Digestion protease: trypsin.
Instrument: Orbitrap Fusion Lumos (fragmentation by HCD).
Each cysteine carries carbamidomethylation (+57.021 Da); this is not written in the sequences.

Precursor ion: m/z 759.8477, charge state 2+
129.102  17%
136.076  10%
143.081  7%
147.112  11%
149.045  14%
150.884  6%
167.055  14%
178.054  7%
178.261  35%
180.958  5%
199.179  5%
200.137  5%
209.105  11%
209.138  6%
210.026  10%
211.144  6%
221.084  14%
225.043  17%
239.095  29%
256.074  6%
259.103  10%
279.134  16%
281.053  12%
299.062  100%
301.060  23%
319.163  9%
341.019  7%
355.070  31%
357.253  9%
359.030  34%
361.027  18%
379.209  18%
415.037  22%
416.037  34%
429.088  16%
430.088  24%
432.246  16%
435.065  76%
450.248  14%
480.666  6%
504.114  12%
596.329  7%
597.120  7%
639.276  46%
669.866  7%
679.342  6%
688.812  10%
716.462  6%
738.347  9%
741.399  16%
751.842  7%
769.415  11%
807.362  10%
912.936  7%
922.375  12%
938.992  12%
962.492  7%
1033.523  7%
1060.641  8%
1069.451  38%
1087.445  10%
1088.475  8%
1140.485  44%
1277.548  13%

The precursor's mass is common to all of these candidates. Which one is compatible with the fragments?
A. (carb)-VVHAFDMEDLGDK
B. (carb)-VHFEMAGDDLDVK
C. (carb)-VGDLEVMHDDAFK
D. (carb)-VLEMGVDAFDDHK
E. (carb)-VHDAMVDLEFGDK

A

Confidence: 0.85
Fragment annotation: 129.10 is y1-H2O | 143.08 is b1 | 147.11 is y1 | 319.16 is y3 | 379.21 is b3 | 432.25 is y4 | 450.25 is b4 | 639.28 is y11^2+ | 688.81 is y12^2+ | 807.36 is y7 | 922.38 is y8 | 1069.45 is y9 | 1087.45 is b9 | 1140.49 is y10 | 1277.55 is y11